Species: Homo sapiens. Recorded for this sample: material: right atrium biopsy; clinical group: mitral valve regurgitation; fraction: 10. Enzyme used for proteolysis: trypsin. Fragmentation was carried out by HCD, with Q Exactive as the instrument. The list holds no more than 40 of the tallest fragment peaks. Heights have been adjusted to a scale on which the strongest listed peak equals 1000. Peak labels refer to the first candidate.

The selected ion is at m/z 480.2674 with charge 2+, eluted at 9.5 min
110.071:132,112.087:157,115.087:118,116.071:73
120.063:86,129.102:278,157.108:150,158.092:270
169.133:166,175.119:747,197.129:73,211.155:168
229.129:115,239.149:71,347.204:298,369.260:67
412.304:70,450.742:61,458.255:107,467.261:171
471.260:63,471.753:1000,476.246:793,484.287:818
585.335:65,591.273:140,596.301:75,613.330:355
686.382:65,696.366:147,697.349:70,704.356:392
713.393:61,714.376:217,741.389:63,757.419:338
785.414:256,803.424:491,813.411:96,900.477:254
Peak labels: y1 +R = 175.119 | y3 +TA = 347.204 | y4 +E = 476.246 | y5 +D = 591.273 | y6 +L = 704.356 | y7 +V = 803.424 | b3 +RVL = 369.260 | b4 +D = 484.287 | b5 +E = 613.330 | b6 +T = 714.376 | b7 +A = 785.414 | y1-18 = 157.108 | y1-17 = 158.092 | y2-17 = 229.129 | b2-17 = 239.149 | b4-17 = 467.261 | b5-17 = 596.301 | b6-18 = 696.366 | b6-17 = 697.349 | a5 = 585.335 | a6 = 686.382 | a7 = 757.419 | precursor-18(2+) = 471.260 | precursor-17(2+) = 471.753 | imm(R-17) = 112.087
Possible sequences:
- RVLDETAR | 99%
Modifications: none; Monoisotopic mass: 958.5196 Da; Cleavages seen: 7 of 7; Source protein: Lamin-B2 (LMNB2, Q03252); Residues: 105-112; Protein's organism: Homo sapiens; Observed mass: 958.520 Da